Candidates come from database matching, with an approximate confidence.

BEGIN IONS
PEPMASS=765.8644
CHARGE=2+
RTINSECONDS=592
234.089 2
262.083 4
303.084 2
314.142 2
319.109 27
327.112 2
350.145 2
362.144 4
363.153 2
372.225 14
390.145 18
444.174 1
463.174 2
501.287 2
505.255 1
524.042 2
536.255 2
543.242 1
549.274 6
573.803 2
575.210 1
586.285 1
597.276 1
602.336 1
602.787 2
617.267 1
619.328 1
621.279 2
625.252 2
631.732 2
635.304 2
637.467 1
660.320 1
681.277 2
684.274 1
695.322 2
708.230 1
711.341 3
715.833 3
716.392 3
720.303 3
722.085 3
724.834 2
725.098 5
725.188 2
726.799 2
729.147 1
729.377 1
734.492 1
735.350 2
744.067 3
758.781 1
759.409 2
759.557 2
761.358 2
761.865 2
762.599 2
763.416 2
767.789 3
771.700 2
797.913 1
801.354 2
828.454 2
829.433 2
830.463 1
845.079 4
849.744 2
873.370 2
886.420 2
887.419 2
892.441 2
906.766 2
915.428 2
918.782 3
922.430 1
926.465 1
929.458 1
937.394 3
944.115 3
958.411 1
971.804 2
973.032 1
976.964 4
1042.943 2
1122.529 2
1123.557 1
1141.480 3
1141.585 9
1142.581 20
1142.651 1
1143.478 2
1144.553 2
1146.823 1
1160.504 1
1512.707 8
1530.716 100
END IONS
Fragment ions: 234.089 is a2, 262.083 is b2, 319.109 is b3, 372.225 is y4, 390.145 is b4, 828.454 is y9, 1123.557 is y12-H2O, 1141.480 is b12-H2O, 1141.585 is y12, 1530.716 is p
Hits:
#1 C(cam)TGAPSEINTGAPAGK, 45%
Neutral mass: 1529.714 Da

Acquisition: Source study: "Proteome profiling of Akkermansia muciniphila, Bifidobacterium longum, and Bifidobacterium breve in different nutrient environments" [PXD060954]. Species: Akkermansia muciniphila ATCC BAA-835. Sample details: strain: ATCC BAA-835; treatment: monoculture; medium: BHI base medium; material: cell pellet; time: 24 h. Digestion was done with trypsin. Data were collected on timsTOF Pro.